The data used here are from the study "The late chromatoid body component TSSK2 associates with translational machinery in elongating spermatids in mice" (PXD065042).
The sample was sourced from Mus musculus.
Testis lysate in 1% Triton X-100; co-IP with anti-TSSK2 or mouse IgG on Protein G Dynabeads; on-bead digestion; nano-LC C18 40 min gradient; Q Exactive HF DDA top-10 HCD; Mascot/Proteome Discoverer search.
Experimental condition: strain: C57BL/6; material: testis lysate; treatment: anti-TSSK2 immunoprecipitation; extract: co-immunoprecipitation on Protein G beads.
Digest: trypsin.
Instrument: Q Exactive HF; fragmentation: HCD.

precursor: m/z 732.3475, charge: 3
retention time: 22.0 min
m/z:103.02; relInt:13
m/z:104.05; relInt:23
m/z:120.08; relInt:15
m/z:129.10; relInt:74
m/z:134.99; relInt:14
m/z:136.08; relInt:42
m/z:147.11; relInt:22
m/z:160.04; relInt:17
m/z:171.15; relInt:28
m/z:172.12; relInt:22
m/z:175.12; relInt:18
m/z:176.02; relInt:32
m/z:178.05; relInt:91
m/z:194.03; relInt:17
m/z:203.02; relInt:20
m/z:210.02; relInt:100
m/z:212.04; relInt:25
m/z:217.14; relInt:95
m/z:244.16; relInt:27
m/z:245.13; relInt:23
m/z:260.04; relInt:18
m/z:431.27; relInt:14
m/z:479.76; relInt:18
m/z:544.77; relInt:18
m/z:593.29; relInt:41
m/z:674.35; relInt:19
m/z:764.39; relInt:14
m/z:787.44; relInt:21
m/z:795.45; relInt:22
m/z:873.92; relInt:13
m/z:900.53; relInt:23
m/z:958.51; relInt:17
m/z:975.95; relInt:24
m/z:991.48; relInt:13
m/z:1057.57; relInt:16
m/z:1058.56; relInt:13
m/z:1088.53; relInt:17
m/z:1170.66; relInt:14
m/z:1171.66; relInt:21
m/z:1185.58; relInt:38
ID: MLGDTC[Carbamidomethyl]ADC[Carbamidomethyl]GTILLQDKQR
Probability: 90%
Chemical formula: C88H151N27O32S3
Monoisotopic mass: 2194.0181 Da
Intensity explained: 24%
Cleavages seen: 6 of 18
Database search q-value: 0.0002
Assigned peaks:
175.12  y(1)
431.27  y(3)
674.35  y(5)
787.44  y(6)
900.53  y(7)
975.95  y(17)(2+)
245.13  b(2)
217.14  a(2)
104.05  imm(M)